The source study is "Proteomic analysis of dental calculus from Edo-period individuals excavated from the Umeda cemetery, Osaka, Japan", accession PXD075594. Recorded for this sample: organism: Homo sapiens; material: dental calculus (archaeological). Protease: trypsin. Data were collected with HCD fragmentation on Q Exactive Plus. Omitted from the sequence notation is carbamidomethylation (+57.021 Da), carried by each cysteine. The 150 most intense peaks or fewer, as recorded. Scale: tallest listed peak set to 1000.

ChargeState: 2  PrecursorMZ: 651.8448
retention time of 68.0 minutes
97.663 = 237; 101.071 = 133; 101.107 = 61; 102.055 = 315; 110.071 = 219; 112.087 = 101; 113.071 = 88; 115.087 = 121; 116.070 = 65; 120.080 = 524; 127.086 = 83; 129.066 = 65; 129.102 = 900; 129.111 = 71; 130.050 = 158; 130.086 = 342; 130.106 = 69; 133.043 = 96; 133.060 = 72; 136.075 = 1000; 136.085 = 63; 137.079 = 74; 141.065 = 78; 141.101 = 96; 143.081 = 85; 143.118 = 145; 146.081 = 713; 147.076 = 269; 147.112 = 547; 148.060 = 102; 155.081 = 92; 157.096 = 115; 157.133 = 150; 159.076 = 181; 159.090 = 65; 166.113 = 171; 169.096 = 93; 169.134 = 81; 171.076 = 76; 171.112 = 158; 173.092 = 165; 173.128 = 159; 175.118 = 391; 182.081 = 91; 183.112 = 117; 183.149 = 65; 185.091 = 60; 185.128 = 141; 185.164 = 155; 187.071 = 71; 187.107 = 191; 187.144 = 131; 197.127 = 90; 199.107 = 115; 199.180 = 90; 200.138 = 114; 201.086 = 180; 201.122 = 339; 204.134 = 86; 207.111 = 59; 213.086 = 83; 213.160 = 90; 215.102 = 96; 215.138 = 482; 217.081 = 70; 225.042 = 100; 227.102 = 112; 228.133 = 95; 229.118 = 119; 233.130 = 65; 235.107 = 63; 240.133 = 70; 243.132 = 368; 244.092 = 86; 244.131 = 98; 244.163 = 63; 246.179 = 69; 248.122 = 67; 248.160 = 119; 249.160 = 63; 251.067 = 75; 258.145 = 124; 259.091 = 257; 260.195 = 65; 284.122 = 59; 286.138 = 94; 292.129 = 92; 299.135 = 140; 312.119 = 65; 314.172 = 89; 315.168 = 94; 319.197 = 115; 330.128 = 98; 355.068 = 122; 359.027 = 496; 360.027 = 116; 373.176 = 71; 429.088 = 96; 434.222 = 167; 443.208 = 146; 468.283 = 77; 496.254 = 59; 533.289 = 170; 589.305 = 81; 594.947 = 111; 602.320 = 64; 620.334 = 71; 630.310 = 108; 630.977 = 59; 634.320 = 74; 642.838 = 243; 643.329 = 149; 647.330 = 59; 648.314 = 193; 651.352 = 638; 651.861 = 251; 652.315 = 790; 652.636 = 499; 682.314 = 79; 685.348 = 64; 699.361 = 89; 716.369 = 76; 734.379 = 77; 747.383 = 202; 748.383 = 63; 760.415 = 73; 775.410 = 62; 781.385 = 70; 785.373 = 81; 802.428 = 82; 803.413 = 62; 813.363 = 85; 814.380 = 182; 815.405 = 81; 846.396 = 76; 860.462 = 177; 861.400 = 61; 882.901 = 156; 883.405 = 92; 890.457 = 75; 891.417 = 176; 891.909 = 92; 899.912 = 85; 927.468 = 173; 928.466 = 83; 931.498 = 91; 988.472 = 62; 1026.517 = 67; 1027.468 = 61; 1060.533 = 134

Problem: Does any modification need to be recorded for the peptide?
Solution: Yes, it bears deamidation on N9.

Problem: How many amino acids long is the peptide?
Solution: It has 12 residues.

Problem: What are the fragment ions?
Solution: 147.112 -> y1+, 248.160 -> y2+, 319.197 -> y3+, 434.222 -> y4+, 533.289 -> y5+, 648.314 -> y6+, 747.383 -> y7+, 860.462 -> y8+, 931.498 -> y9+, 1060.533 -> y10+, 243.132 -> b2+, 443.208 -> b4+, 129.102 -> y1-H2O+, 130.086 -> y1-NH3+, 630.310 -> y6-H2O+, 215.138 -> a2+, 642.838 -> parent-H2O++, 643.329 -> parent-NH3++, 286.138 -> int VN(+0.98)A, 312.119 -> int EEA-H2O, 314.172 -> int EAI, 330.128 -> int EEA, 101.107 -> Imm-K, 102.055 -> Imm-E, 748.383 -> y7+ 13C

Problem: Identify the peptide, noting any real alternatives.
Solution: LEEAIVDVN(+0.98)ATK
Probability: 99%

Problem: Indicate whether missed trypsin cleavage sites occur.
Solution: Zero.

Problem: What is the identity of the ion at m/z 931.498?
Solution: The peak at m/z 931.498 is the ion y9+, which here means the last 9 residues (AIVDVNATK), charge 1+.

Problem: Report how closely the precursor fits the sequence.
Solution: Taking 651.8430 as the calculated m/z, the error equals +2.7 ppm.